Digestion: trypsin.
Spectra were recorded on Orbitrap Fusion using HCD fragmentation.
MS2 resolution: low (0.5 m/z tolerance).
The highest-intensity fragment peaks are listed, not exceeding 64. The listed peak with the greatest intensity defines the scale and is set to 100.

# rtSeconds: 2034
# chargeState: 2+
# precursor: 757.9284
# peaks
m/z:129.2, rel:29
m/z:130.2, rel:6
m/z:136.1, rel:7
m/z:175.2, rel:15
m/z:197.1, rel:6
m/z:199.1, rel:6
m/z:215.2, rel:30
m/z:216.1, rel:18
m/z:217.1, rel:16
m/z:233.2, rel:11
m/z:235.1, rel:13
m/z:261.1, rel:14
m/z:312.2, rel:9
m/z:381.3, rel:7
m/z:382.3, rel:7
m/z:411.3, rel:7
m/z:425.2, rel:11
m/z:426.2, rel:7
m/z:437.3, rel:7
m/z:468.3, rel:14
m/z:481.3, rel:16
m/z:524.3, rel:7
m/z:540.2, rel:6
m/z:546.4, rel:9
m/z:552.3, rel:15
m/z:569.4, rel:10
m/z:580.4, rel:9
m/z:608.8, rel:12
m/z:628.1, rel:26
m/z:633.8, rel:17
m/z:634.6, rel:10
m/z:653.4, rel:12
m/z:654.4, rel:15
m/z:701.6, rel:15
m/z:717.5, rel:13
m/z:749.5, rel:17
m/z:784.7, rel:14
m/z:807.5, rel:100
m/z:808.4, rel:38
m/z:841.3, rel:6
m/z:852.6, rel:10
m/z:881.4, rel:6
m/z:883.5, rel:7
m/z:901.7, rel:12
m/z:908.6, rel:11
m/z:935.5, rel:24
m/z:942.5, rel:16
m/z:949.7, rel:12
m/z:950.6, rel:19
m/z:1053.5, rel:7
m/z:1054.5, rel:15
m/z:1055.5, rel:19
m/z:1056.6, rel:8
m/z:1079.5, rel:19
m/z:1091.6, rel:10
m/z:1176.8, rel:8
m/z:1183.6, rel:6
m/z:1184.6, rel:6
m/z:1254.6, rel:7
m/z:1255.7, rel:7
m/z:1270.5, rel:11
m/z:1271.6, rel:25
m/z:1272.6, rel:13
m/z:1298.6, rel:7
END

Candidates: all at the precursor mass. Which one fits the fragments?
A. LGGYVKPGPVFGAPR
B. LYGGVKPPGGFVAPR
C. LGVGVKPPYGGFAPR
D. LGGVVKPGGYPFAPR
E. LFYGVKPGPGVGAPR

E; LFYGVKPGPGVGAPR.

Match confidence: 99%
Peak labels:
175.2  y1 +R
653.4  y7
807.5  y9 +PG
935.5  y10 +K
468.3  y10++
1091.6  y12 +GV
546.4  y12++
1254.6  y13 +Y
628.1  y13++
701.6  y14++ +F
261.1  b2 +LF
481.3  b4 +YG
580.4  b5 +V
382.3  y4-H2O
942.5  b9-NH3
233.2  a2
552.3  a5
136.1  imm Y
808.4  y9 isotope